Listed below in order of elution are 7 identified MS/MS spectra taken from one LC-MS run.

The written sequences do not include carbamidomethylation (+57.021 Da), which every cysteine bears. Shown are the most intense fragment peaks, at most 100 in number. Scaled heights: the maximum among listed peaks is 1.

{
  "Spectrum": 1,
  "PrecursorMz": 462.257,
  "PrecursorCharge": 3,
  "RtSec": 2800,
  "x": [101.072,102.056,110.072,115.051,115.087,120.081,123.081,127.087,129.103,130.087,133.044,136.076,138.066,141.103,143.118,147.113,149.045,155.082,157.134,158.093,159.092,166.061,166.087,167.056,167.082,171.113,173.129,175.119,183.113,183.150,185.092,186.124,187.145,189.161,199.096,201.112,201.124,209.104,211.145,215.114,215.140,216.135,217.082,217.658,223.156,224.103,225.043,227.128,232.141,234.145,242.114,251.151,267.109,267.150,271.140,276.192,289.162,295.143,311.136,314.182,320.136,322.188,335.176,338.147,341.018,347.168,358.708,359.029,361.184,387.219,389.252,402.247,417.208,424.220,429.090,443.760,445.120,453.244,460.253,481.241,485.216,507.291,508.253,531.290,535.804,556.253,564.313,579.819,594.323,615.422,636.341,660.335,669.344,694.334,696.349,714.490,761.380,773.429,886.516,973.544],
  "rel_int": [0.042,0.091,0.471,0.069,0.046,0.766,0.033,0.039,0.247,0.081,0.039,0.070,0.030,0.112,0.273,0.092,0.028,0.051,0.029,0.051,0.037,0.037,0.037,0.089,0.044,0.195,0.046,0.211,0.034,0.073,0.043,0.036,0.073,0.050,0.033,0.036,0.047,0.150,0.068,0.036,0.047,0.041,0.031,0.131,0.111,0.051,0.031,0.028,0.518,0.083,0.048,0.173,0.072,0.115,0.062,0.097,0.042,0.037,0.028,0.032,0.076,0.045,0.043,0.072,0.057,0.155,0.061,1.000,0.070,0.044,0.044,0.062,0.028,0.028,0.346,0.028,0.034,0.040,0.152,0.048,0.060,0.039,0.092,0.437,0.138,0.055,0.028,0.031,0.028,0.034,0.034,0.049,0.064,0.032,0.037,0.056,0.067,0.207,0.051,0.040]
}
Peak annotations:
- 175.119: y1 +R
- 232.141: y2 +G
- 347.168: y3 +D
- 460.253: y4 +L
- 531.290: y5 +A
- 773.429: y6 +K[GG]
- 387.219: y6++
- 886.516: y7 +I
- 443.760: y7++
- 973.544: y8 +S
- 535.804: y9++ +P
- 564.313: y10++ +G
- 636.341: y12++ +GS
- 171.113: b2 +LG
- 158.093: y1-NH3
- 215.114: y2-NH3
- 481.241: b6-H2O
- 594.323: b7-H2O
- 143.118: a2
- 224.103: SGP-H2O internal
- 242.114: SGP internal
What it could be: {"LGSGPSIK[GG]ALDGR": 0.99}
PTMs: a diglycine remnant of ubiquitin on K8 | Theoretical neutral mass: 1383.7470 Da | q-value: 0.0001 | Measured neutral mass: 1383.749 Da | Order not shown by the fragments: none

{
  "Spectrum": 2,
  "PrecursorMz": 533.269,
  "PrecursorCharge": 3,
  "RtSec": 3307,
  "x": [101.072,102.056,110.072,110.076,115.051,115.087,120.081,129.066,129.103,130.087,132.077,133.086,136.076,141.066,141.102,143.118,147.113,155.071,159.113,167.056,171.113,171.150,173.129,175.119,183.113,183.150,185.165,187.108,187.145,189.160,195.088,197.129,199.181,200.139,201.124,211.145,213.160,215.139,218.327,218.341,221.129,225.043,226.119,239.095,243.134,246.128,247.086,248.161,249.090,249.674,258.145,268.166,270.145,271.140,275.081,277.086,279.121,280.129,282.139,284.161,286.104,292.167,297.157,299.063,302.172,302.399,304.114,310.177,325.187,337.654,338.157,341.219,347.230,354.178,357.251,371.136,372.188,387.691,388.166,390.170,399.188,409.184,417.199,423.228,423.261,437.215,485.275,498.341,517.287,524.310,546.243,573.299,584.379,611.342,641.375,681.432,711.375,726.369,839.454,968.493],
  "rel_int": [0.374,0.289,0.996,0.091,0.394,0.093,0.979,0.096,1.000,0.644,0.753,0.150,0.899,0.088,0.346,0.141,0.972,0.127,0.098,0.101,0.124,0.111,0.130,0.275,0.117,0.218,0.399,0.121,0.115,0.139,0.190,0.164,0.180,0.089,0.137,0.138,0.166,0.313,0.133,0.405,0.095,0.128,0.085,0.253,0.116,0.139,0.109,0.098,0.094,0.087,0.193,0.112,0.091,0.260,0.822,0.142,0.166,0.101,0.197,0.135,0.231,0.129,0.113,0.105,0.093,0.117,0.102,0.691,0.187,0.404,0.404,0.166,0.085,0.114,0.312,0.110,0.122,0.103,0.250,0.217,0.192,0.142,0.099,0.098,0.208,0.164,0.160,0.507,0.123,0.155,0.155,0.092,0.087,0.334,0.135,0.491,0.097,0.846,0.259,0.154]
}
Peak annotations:
- 147.113: y1 +K
- 310.177: y2 +Y
- 423.261: y3 +L
- 524.310: y4 +T
- 611.342: y5 +S
- 726.369: y6 +D
- 839.454: y7 +I
- 968.493: y8 +E
- 275.081: b2 +NC
- 388.166: b3 +L
- 129.103: y1-H2O
- 130.087: y1-NH3
- 292.167: y2-H2O
- 371.136: b3-NH3
- 247.086: a2
- 284.161: STL-H2O internal
- 286.104: DST-H2O internal
- 302.172: STL internal
- 304.114: DST internal
- 417.199: IDST internal
- 485.275: LK[GG]E internal
- 102.056: Imm-E
- 136.076: Imm-Y
What it could be: {"NCLK[GG]EIDSTLYK": 0.99}
PTMs: a diglycine remnant of ubiquitin on K4 | Theoretical neutral mass: 1596.7818 Da | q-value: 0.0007 | Measured neutral mass: 1596.785 Da | Order not shown by the fragments: N1-C2

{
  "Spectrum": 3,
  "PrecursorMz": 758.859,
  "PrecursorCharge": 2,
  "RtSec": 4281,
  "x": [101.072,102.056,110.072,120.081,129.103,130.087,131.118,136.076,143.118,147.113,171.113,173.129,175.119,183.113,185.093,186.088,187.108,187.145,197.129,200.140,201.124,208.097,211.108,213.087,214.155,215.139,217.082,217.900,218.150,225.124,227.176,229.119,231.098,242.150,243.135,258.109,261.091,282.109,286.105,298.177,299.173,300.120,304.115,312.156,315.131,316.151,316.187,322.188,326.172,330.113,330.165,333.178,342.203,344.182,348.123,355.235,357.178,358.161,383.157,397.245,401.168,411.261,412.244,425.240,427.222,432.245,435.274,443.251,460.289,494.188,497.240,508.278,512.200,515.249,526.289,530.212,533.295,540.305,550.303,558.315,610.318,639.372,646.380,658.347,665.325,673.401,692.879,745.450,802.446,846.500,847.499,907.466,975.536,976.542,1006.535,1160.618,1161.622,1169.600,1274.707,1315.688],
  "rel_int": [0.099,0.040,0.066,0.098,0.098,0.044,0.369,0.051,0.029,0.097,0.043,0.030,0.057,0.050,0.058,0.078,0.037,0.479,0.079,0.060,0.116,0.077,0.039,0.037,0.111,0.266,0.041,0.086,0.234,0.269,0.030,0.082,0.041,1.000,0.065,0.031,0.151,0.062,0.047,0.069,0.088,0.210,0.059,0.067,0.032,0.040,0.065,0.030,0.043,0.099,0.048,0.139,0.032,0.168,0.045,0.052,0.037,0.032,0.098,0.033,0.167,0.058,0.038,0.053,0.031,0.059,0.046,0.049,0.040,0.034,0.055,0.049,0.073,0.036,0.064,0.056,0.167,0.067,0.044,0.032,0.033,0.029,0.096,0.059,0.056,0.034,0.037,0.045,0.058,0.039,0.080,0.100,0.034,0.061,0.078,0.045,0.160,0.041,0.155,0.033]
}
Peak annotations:
- 175.119: y1 +R
- 322.188: y2 +F
- 435.274: y3 +I
- 550.303: y4 +D
- 665.325: y5 +D
- 907.466: y6 +K[GG]
- 1006.535: y7 +V
- 1169.600: y8 +Y
- 261.091: b2 +[Acetyl]-AM[Oxidation]
- 348.123: b3 +S
- 330.113: b3-H2O
- 120.081: Imm-F
- 136.076: Imm-Y
What it could be: {"[Acetyl]-AM[Oxidation]SYVK[GG]DDIFR": 0.90}
PTMs: acetylation on the N-terminus, oxidation on M2 and a diglycine remnant of ubiquitin on K6 | Theoretical neutral mass: 1515.7028 Da | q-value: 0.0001 | Measured neutral mass: 1515.703 Da | Order not shown by the fragments: A1-M2
Another precursor seems to contribute: IQIGQETVITVDAK [z=2] - y1 147.113, y2 218.150, b2 242.150, y3 333.178, b3 355.235, y4 432.245, y5 533.295, y6 646.380, y7 745.450, y8 846.500, y9 975.536, y11 1160.618

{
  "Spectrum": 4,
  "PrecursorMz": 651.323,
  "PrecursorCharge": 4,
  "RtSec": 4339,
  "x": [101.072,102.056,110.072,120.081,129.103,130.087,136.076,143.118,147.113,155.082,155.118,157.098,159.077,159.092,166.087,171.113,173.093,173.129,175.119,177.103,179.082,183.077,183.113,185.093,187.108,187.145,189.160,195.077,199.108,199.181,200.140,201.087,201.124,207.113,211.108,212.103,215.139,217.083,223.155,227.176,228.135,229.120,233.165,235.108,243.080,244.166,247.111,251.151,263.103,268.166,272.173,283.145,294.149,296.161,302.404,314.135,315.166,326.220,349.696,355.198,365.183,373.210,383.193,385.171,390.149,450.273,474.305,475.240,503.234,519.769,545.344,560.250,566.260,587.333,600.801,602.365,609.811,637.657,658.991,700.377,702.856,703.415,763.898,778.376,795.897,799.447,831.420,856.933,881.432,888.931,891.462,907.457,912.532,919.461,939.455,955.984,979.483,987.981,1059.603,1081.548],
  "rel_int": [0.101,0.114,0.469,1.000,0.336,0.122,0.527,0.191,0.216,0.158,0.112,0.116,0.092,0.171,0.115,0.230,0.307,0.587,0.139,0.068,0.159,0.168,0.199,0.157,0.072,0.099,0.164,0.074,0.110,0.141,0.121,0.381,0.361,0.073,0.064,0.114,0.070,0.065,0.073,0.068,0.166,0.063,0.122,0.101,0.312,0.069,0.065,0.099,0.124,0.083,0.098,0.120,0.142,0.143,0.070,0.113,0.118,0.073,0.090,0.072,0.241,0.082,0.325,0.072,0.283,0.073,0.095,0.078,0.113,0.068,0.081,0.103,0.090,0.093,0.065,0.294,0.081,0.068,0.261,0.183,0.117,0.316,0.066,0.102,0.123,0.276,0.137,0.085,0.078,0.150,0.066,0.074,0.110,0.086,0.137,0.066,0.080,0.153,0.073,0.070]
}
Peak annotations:
- 147.113: y1 +K
- 294.149: y2 +M[Oxidation]
- 560.250: y4 +HE
- 881.432: y7 +AHI
- 1081.548: y9 +TV
- 609.811: y10++ +H
- 702.856: y12++ +SV
- 795.897: y13++ +W
- 831.420: y14++ +A
- 888.931: y15++ +D
- 939.455: y16++ +T
- 987.981: y17++ +P
- 658.991: y17+++
- 201.087: b2 +EA
- 129.103: y1-H2O
- 130.087: y1-NH3
- 600.801: y10-H2O++
- 763.898: y13-CH4SO++
- 856.933: y15-CH4SO++
- 907.457: y16-CH4SO++
- 955.984: y17-CH4SO++
- 183.077: b2-H2O
- 296.161: b3-H2O
- 383.193: b4-H2O
- 102.056: a1
- 173.093: a2
- 314.135: PTD internal
- 315.166: SIN internal
- 385.171: PTDA internal
- 110.072: Imm-H
- 159.092: Imm-W
What it could be: {"EALSINPTDAWSVHTVAHIHEM[Oxidation]K": 0.99}
PTMs: oxidation on M22 | Theoretical neutral mass: 2601.2646 Da | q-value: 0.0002 | Measured neutral mass: 2601.263 Da | Order not shown by the fragments: E1-A2, L3-N6, S12-V13, T15-V16, A17-I19, H20-E21

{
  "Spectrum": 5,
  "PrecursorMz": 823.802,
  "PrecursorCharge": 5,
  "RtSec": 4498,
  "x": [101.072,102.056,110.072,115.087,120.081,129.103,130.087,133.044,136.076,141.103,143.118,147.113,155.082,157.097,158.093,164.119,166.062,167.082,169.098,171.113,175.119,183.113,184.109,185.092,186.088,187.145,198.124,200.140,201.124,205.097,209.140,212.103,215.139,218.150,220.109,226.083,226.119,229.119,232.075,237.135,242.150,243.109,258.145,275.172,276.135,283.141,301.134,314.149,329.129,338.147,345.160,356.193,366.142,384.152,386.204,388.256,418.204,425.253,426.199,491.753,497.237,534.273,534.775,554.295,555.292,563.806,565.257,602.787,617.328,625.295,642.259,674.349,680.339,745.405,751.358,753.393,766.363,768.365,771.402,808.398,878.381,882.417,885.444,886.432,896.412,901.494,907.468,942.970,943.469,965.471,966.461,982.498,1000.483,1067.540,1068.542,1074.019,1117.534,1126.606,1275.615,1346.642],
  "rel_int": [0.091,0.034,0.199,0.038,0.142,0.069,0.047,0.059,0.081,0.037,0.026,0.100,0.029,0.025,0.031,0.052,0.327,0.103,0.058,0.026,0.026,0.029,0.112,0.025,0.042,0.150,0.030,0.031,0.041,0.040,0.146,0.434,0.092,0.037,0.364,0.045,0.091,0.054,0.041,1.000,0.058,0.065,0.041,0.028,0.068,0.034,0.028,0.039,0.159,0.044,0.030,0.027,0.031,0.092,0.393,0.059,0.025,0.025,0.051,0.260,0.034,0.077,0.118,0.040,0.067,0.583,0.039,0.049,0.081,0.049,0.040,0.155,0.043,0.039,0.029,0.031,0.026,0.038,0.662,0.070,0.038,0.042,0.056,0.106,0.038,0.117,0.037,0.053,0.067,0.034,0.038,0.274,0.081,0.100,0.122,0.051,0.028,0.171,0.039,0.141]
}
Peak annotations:
- 147.113: y1 +K
- 275.172: y2 +Q
- 388.256: y3 +L
- 617.328: y6 +GGD
- 674.349: y7 +G
- 771.402: y8 +P
- 386.204: y8++
- 885.444: y9 +N
- 982.498: y10 +P
- 491.753: y10++
- 237.135: b2 +VH
- 565.257: b5 +PAC
- 878.381: b8 +PTD
- 886.432: b16++
- 942.970: b17++ +I
- 1000.483: b18++ +D
- 1074.019: b19++ +F
- 1117.534: b20++ +S
- 129.103: y1-H2O
- 130.087: y1-NH3
- 258.145: y2-NH3
- 753.393: y8-H2O
- 965.471: y10-NH3
- 209.140: a2
- 141.103: PA-CO internal
- 155.082: PG internal
- 158.093: NA-CO internal
- 169.098: PA internal
- 183.113: TV-H2O internal
- 184.109: PN-CO internal
- 186.088: NA internal
- 187.145: LT-CO internal
- 201.124: TV internal
- 212.103: PN internal
- 215.139: LT internal
- 229.119: DL internal
- 232.075: AC internal
- 242.150: LQ internal
- 243.109: QN internal
- 283.141: NAP internal
- 314.149: QNA internal
- 329.129: PAC internal
- 345.160: CAI internal
- 356.193: IQN internal
- 384.152: PGGGD internal
- 497.237: PGGGDL internal
- 642.259: PACPTD internal
- 101.072: Imm-Q
- 110.072: Imm-H
- 120.081: Imm-F
- 133.044: Imm-C(cam)
- 943.469: b17++ isotope
What it could be: {"VHPACPTDLTVDHSLQIDFSK[GG]CAIQNAPNPGGGDLQK": 0.90}
PTMs: a diglycine remnant of ubiquitin on K21 | Theoretical neutral mass: 4113.9637 Da | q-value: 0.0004 | Measured neutral mass: 4113.974 Da | Order not shown by the fragments: V1-H2, P3-C5, P6-D8, L9-Q16, K21-A27, G32-D34
Another precursor seems to contribute: VGIYSPHTAYDAAPQGVNNWLAK [z=3] - b2 157.097, y2 218.150, y6 745.405, y8 901.494, y10 1126.606, b13 1346.642

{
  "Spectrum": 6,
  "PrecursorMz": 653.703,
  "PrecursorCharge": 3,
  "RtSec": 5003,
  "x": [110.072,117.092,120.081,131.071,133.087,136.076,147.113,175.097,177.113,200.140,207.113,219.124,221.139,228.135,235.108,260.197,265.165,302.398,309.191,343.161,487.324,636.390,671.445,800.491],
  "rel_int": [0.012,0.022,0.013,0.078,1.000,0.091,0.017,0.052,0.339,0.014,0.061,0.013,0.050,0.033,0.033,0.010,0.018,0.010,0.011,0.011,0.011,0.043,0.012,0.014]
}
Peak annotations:
- 147.113: y1 +K
- 260.197: y2 +L
- 487.324: y4 +NL
- 671.445: y6 +AI
- 800.491: y7 +E
- 235.108: b2 +YA
- 207.113: a2
- 136.076: Imm-Y
What it could be: {"YAINLDVQK[GG]EAINLLK": 0.90}
PTMs: a diglycine remnant of ubiquitin on K9 | Theoretical neutral mass: 1958.0837 Da | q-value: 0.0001 | Measured neutral mass: 1958.087 Da | Order not shown by the fragments: Y1-A2, I3-K9, A11-I12, N13-L14

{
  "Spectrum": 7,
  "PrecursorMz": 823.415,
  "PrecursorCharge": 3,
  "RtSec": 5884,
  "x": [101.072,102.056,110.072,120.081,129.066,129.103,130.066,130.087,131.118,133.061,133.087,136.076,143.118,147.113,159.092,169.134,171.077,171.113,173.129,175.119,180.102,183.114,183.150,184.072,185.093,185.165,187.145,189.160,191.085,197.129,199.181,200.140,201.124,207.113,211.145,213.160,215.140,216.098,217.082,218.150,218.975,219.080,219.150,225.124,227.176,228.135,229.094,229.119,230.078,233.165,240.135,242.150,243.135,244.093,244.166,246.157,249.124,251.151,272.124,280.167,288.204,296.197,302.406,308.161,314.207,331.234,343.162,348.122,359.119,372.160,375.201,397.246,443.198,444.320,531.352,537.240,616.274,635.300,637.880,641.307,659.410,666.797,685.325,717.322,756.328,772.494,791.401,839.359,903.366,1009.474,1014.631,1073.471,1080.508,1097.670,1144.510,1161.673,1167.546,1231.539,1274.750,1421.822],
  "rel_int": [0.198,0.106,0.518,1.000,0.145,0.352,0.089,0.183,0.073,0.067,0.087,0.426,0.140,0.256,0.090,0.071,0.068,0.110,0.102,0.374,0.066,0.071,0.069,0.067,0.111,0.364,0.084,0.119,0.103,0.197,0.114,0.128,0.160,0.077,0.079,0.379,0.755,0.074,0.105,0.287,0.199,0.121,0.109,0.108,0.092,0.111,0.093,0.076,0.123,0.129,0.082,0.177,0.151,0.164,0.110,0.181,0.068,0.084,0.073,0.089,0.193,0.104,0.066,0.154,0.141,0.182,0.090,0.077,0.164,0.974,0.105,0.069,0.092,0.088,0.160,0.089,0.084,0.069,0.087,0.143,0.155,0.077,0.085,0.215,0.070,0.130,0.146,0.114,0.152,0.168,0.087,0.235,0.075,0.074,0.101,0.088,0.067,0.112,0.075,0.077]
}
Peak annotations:
- 147.113: y1 +K
- 218.150: y2 +A
- 331.234: y3 +L
- 444.320: y4 +L
- 531.352: y5 +S
- 659.410: y6 +Q
- 772.494: y7 +L
- 1014.631: y8 +K[GG]
- 1161.673: y9 +M[Oxidation]
- 1274.750: y10 +L
- 637.880: y10++
- 1421.822: y11 +F
- 243.135: b2 +EI
- 129.103: y1-H2O
- 130.087: y1-NH3
- 200.140: y2-H2O
- 201.124: y2-NH3
- 314.207: y3-NH3
- 1097.670: y9-CH4SO
- 225.124: b2-H2O
- 372.160: b3-H2O
- 443.198: b4-H2O
- 102.056: a1
- 215.140: a2
- 343.162: DQV internal
- 348.122: M[Oxidation]AE internal
- 359.119: DDQ internal
- 375.201: QVF internal
- 101.072: Imm-Q
- 120.081: Imm-F
What it could be: {"EIM[Oxidation]AEDDQVFLM[Oxidation]K[GG]LQSLLAK": 0.90}
PTMs: oxidation on M3, oxidation on M12 and a diglycine remnant of ubiquitin on K13 | Theoretical neutral mass: 2467.2338 Da | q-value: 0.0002 | Measured neutral mass: 2467.223 Da | Order not shown by the fragments: E1-I2, M3-V9

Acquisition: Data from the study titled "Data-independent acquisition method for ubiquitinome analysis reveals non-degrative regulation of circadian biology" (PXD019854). Material from Homo sapiens was analysed. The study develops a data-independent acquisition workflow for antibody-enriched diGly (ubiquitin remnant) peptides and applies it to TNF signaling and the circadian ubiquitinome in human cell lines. Lysis in SDC buffer, reduction/alkylation, trypsin/LysC digestion; basic reversed-phase fractionation into 96 fractions concatenated into pools; K-ε-GG antibody diGly enrichment; nanoLC (50 cm C18) on Q Exactive HF-X, DDA Top12 HCD for library. Conditions of this sample: strain: U2OS; material: cells; treatment: MG132 (proteasome inhibitor); dose: 10 µM; time: 4 h; medium: DMEM with 10% fetal bovine serum; extract: diGly (K-ε-GG) antibody enrichment; fraction: pool P1. The enzyme used for digestion was trypsin. Dissociation method: HCD.